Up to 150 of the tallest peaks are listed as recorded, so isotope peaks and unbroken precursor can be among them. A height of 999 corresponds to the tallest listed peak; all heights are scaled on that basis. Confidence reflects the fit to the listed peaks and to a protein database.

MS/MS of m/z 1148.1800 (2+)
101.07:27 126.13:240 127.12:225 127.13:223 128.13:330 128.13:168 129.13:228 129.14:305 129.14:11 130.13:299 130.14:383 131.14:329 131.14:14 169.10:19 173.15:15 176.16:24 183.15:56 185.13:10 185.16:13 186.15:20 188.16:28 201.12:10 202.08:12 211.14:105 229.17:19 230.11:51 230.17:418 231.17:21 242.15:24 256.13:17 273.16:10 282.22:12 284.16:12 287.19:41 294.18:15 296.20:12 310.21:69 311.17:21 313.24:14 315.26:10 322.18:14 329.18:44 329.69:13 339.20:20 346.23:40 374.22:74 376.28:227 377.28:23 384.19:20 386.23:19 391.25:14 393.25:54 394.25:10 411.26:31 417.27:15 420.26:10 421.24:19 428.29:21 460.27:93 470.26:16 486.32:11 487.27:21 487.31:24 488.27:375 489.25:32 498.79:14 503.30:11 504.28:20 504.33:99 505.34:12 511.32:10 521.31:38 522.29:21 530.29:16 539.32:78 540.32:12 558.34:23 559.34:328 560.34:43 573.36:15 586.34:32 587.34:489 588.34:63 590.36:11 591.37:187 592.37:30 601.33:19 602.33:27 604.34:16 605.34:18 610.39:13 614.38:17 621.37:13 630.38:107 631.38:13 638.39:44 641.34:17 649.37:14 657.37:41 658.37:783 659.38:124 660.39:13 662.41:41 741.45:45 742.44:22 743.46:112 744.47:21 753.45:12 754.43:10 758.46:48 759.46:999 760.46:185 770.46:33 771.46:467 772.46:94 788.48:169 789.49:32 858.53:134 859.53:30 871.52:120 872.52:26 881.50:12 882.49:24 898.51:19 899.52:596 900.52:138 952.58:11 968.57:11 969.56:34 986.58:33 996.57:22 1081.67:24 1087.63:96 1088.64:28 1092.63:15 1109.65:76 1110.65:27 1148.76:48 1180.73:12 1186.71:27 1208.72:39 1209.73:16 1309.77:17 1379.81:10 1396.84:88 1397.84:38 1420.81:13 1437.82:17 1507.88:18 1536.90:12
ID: [TMT6plex]-GSNVALQPLVTQVPASQK[TMT6plex]
Assignment confidence: 99%
Lower-ranked matches: none found
Modifications: a TMT 6/10/11-plex tag on the N-terminus and a TMT 6/10/11-plex tag on K18
Molecular formula: C96[13C]8H177N25[15N]2O30
Monoisotopic mass: 2294.3364 Da
Mass error: +4.0 ppm
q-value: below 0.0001
Precursor neutral mass: 2294.345 Da
Order not fixed by the main ion series: none
Peaks accounted for: 759.46 [y5]; 658.37 [b5]; 899.52 [b7]; 587.34 [b4]; 771.46 [b6]; 230.17 [intact tag]; 130.14 [reporter ion]; 488.27 [b3]; 128.13 [reporter ion]; 131.14 [reporter ion]; 559.34 [a4]; 129.14 [reporter ion]; 130.13 [reporter ion]; 126.13 [reporter ion]; 129.13 [reporter ion]; 376.28 [y1]; 127.12 [reporter ion]; 127.13 [reporter ion]; 591.37 [y3]; 760.46 [y5 iso1]; 128.13 [reporter ion]; 900.52 [b7 iso1]; 858.53 [y6]; 659.38 [b5 iso1]; 871.52 [a7]; 743.46 [a6]; 630.38 [a5]; 211.14 [int(PL)]; 504.33 [y2]; 1087.63 [y8]; 772.46 [b6 iso1]; 460.27 [a3]; 1396.84 [y11]; 539.32 [int(PLVTQ)]; 1109.65 [b9]; 374.22 [b2]; 310.21 [int(PLV)]; 588.34 [b4 iso1]; 183.15 [int(PL-CO)]; 230.11 [int(TQ)]; 741.45 [y5-H2O]; 329.18 [int(VTQ)]; 638.39 [int(PLVTQV)]; 560.34 [a4 iso1]; 287.19 [b1]; 662.41 [y4]; 346.23 [a2]; 1208.72 [b10]; 1397.84 [y11 iso1]; 969.56 [y7-NH3]; 986.58 [y7]; 411.26 [int(PLVT)]; 592.37 [y3 iso1]; 859.53 [y6 iso1]; 1088.64 [y8 iso1]; 1110.65 [b9 iso1]; 1186.71 [y9]; 101.07 [Q immonium]; 872.52 [a7 iso1]; 882.49 [b7-NH3]; 487.31 [y2-NH3]; 242.15 [int(LQ)]; 377.28 [y1 iso1]; 996.57 [b8]; 231.17 [intact tag iso1]; 311.17 [int(VTQ-H2O)]; 744.47 [a6 iso1]; 339.20 [int(LQP)]; 384.19 [int(PASQ)]; 169.10 [int(PA)]; 1507.88 [y12-NH3]; 1309.77 [b11]; 641.34 [b5-NH3]; 1437.82 [b12]; 256.13 [int(PAS)]; 470.26 [b3-H2O]; 1209.73 [b10 iso1]; 573.36 [y3-H2O]; 1092.63 [b9-NH3]; 131.14 [reporter ion]; 1420.81 [b12-NH3]; 631.38 [a5 iso1]; 540.32 [int(PLVTQ) iso1]; 881.50 [b7-H2O]; 753.45 [b6-H2O]; 1536.90 [b13]; 505.34 [y2 iso1]; 202.08 [int(SN)]; 1180.73 [a10]; 968.57 [y7-H2O]; 486.32 [y2-H2O]; 129.14 [reporter ion]; 1379.81 [y11-NH3]; 201.12 [int(VT)]; 754.43 [b6-NH3]; 185.13 [int(AL)]

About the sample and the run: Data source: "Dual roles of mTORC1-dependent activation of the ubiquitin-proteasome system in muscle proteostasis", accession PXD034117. The sample originates from Mus musculus. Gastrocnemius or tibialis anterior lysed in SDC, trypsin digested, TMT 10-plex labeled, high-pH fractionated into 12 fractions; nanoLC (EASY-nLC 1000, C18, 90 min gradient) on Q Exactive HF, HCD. Recorded for this sample: material: skeletal muscle. Digestion protease: trypsin. Measurements were performed with Q Exactive HF as the instrument.